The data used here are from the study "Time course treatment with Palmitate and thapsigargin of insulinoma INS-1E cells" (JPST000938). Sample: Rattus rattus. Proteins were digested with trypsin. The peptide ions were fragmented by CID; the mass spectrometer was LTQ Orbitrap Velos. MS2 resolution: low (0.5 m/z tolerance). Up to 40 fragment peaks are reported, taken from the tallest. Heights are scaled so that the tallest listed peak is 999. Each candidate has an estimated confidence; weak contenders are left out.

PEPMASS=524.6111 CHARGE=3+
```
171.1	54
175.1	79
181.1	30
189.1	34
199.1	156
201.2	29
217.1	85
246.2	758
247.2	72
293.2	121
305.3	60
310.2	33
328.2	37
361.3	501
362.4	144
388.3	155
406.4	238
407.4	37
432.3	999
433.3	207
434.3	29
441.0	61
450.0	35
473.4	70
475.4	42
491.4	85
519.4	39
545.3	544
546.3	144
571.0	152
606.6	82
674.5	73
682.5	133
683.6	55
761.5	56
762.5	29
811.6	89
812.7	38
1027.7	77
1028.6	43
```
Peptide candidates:
- (itraq8)-TLYESELADAR (99%)
PTMs: an iTRAQ 8-plex tag on the N-terminus | Formula: C61[13C]7H110N17[15N]O24 | Precursor error: -2.0 ppm | Matched intensity: 83% | Bonds covered: 10 of 10 | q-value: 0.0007 | Residues whose order the peaks leave open: none
Peaks accounted for: 175.1 [y1] | 246.2 [y2] | 361.3 [y3] | 181.1 [y3++] | 432.3 [y4] | 545.3 [y5] | 674.5 [y6] | 761.5 [y7] | 406.4 [b1] | 519.4 [b2] | 682.5 [b3] | 811.6 [b4] | 450.0 [b5++] | 1027.7 [b6] | 571.0 [b7++] | 606.6 [b8++] | 441.0 [b5-H2O++] | 491.4 [a2] | 362.4 [y3 isotope] | 407.4 [b1 isotope] | 433.3 [y4 isotope] | 546.3 [y5 isotope] | 683.6 [b3 isotope] | 762.5 [y7 isotope] | 812.7 [b4 isotope] | 1028.6 [b6 isotope]